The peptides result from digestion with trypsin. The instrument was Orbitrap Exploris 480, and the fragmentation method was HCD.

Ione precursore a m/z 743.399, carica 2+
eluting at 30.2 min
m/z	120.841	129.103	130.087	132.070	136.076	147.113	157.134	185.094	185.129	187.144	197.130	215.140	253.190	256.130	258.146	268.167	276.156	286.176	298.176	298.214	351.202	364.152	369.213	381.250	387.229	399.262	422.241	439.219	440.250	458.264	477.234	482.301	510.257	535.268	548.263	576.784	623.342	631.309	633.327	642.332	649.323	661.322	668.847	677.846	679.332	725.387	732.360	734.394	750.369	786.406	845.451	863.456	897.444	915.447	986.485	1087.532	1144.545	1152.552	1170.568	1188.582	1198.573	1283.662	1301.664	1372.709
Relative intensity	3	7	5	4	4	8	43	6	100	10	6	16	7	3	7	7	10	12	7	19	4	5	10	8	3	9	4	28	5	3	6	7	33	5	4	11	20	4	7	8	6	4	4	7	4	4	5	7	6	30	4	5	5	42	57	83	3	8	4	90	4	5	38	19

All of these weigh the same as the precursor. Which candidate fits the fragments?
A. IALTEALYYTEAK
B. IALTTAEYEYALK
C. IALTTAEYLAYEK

IALTTAEYLAYEK, choice C. Matched b and y ions by option: 8 for A, 13 for B and 16 for C.

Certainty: 99%
Assigned peaks:
- y1-H2O, 129.10
- y1-NH3, 130.09
- immonium Y, 136.08
- y1, 147.11
- a2, 157.13
- b2, 185.13
- int. LT-CO, 187.14
- int. LT-H2O, 197.13
- int. LT, 215.14
- y2-H2O, 258.15
- int. ALT-H2O, 268.17
- y2, 276.16
- int. ALT, 286.18
- b3, 298.21
- int. AEY, 364.15
- b4-H2O, 381.25
- b4, 399.26
- y3, 439.22
- int. AEYL, 477.23
- b5-H2O, 482.30
- y4, 510.26
- y9-H2O++, 535.27
- y5, 623.34
- y11-H2O++, 642.33
- y12-H2O++, 677.85
- precursor-H2O++, 734.39
- y6, 786.41
- b8, 863.46
- y7-H2O, 897.44
- y7, 915.45
- y8, 986.49
- y9, 1087.53
- y10-H2O, 1170.57
- y10, 1188.58
- y11-H2O, 1283.66
- y11, 1301.66
- y12, 1372.71